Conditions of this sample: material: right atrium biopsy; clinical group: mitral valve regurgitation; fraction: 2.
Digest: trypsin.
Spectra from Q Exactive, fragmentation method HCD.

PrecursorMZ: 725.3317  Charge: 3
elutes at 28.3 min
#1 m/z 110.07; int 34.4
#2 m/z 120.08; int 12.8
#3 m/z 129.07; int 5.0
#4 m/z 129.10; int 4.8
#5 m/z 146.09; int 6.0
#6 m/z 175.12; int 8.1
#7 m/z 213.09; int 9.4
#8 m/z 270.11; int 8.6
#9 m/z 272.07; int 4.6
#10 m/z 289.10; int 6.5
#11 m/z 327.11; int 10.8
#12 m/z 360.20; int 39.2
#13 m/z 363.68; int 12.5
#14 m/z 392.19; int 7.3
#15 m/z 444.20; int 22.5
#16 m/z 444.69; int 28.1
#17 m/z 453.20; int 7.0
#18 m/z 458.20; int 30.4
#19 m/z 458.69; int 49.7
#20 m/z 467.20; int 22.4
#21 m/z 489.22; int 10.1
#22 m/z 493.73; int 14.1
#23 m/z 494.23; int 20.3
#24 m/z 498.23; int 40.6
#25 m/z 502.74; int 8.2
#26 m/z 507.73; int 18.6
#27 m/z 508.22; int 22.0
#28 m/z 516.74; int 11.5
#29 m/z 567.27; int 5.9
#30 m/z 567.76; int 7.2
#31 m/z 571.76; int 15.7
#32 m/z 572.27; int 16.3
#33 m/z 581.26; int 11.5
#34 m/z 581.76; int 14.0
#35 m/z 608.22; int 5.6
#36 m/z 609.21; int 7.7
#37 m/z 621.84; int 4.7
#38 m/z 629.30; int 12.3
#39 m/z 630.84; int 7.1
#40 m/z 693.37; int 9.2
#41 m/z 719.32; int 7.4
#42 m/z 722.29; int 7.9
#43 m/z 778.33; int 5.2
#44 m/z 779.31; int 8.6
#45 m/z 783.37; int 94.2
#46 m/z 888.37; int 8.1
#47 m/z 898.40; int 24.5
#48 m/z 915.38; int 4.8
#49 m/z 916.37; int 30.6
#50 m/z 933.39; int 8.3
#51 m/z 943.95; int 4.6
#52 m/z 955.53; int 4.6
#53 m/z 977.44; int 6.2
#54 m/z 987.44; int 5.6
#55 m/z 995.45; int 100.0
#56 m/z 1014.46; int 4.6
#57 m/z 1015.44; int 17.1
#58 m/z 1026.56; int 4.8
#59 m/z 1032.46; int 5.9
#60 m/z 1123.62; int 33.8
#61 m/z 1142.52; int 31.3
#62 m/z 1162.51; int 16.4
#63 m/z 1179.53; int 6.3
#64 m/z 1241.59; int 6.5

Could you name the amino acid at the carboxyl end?
Arginine, written R.

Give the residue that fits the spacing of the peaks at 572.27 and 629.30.
It works out to 57.03, which fits glycine (G) (residue mass 57.02).

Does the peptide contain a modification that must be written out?
Yes, list carbamidomethylation on C2 and deamidation on N17.

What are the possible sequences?
QC(cam)EAHLGHVFPDGPGPN(deam)GQR (confidence 98%)

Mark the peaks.
175.12 = y1, 360.20 = y3, 572.27 = y5, 629.30 = y6, 363.68 = y7 2+, 783.37 = y8, 392.19 = y8 2+, 898.40 = y9, 995.45 = y10, 498.23 = y10 2+, 1142.52 = y11, 571.76 = y11 2+, 1241.59 = y12, 289.10 = b2, 933.39 = b8, 467.20 = b8 2+, 1032.46 = b9, 516.74 = b9 2+, 1179.53 = b10, 458.20 = y4-NH3, 977.44 = y10-H2O, 489.22 = y10-H2O 2+, 272.07 = b2-NH3, 608.22 = b5-H2O, 609.21 = b5-NH3, 722.29 = b6-NH3, 778.33 = b7-H2O, 779.31 = b7-NH3, 915.38 = b8-H2O, 916.37 = b8-NH3, 458.69 = b8-NH3 2+, 1014.46 = b9-H2O, 1015.44 = b9-NH3, 507.73 = b9-H2O 2+, 508.22 = b9-NH3 2+, 1162.51 = b10-NH3, 581.26 = b10-H2O 2+, 581.76 = b10-NH3 2+, 719.32 = p-H2O 3+, 213.09 = internal PD, 270.11 = internal PDG, 110.07 = imm. H, 120.08 = imm. F

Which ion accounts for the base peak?
Peak at m/z 995.45, assigned y10: the last 10 residues (PDGPGPNGQR), charge 1+.

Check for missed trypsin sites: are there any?
Zero.